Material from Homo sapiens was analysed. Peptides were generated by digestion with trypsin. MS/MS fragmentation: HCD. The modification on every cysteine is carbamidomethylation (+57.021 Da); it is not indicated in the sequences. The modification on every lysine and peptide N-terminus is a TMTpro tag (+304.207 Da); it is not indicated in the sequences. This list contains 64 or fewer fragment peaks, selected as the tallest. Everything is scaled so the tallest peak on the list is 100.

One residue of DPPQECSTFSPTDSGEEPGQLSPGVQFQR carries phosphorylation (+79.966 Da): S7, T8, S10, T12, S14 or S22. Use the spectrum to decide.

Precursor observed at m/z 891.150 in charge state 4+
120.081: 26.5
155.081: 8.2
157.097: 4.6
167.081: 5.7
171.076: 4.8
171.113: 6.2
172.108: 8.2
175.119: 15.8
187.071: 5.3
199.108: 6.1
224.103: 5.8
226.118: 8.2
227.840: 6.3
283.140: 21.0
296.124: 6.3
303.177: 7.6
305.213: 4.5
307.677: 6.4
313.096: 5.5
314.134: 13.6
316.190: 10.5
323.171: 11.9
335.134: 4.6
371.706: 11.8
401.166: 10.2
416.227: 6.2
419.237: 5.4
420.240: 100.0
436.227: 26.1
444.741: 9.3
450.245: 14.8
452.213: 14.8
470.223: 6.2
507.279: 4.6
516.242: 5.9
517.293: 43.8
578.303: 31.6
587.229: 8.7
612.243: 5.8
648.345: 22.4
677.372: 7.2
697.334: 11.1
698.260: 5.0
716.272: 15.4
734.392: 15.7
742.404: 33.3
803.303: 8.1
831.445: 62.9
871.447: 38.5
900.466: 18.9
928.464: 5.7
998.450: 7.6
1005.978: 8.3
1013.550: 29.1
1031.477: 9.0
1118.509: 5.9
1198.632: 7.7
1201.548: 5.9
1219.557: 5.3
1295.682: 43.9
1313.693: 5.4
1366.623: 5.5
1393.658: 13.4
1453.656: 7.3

Supporting ion data: y12 2+ at 697.334, y8 at 998.450 and y12 at 1393.658. Fit: S22, not S14. y12 2+ at 697.334, y8 at 998.450 and y12 at 1393.658 will fit S22 but will not fit T12. The site that agrees with y12 2+ at 697.334, y8 at 998.450 and y12 at 1393.658 is S22 and not S10. The location is S22: DPPQECSTFSPTDSGEEPGQLS(ph)PGVQFQR.

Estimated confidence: near certain
Fragment ions:
175.119 y1
303.177 y2
450.245 y3
578.303 y4
677.372 y5
734.392 y6
831.445 y7
416.227 y7 2+
998.450 y8
1393.658 y12
697.334 y12 2+
420.240 b1
517.293 b2
742.404 b4
871.447 b5
1031.477 b6
1118.509 b7
1219.557 b8
1366.623 b9
1453.656 b10
900.466 y8-H3PO4
1013.550 y9-H3PO4
507.279 y9-H3PO4 2+
1198.632 y11-H3PO4
1295.682 y12-H3PO4
648.345 y12-H3PO4 2+
1005.978 y19-H3PO4 2+
1201.548 b8-H2O
155.081 int PG
157.097 int GV
171.113 int PT-CO
187.071 int GE
199.108 int PT
226.118 int PQ
283.140 int PGQ
296.124 int PTD-H2O
314.134 int PTD
323.171 int PPQ
401.166 int SPTD
452.213 int PPQE
587.229 int PTDSGE
612.243 int PPQEC
120.081 immonium F
305.213 intact tag